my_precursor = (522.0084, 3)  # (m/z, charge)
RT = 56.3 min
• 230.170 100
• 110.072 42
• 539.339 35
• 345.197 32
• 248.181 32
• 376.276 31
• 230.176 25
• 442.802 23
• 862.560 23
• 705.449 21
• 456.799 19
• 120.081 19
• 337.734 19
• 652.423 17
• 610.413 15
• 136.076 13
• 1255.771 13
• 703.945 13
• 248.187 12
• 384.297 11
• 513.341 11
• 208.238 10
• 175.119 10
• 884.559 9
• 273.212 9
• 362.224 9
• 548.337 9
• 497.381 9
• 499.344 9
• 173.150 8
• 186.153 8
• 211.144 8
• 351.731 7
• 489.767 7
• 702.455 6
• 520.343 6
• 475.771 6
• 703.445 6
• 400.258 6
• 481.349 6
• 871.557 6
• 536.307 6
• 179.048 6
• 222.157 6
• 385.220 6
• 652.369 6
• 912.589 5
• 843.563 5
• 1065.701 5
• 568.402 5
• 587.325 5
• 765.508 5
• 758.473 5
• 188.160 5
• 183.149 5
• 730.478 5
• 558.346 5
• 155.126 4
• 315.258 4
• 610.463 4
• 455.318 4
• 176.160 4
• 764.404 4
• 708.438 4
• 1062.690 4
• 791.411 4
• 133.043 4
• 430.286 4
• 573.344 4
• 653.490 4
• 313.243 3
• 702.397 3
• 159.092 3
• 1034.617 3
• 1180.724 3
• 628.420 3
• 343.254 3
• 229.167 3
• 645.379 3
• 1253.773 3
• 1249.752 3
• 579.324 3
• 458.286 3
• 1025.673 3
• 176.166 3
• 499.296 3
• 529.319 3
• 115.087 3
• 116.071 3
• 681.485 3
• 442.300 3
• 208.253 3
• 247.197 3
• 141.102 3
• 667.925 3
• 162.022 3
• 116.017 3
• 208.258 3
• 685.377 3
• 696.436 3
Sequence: [TMT6plex]-DK[TMT6plex]PLIYK[TMT6plex]
Reliability: 99%
Also possible: none in contention
Modifications: a TMT 6/10/11-plex tag on the N-terminus, a TMT 6/10/11-plex tag on K2 and a TMT 6/10/11-plex tag on K7
Formula: C66[13C]12H129N12[15N]3O17
Explained intensity: 37%
Cleavages seen: 6 of 6
Measured neutral mass: 1563.003 Da
Peak assignments:
* 376.276 = y(1)
* 539.339 = y(2)
* 652.423 = y(3)
* 765.508 = y(4)
* 862.560 = y(5)
* 610.413 = y(6)++
* 345.197 = b(1)
* 702.455 = b(2)
* 351.731 = b(2)++
* 400.258 = b(3)++
* 912.589 = b(4)
* 456.799 = b(4)++
* 1025.673 = b(5)
* 513.341 = b(5)++
* 568.402 = int. K[TMT6plex]PL
* 681.485 = int. K[TMT6plex]PLI
* 136.076 = immonium Y
* 230.170 = intact tag

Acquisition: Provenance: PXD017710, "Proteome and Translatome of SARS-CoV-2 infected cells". Sample: Homo sapiens. The sample: run type: fraction series; material: cells; fraction: 6. Digest: trypsin. Acquired on Q Exactive HF with HCD.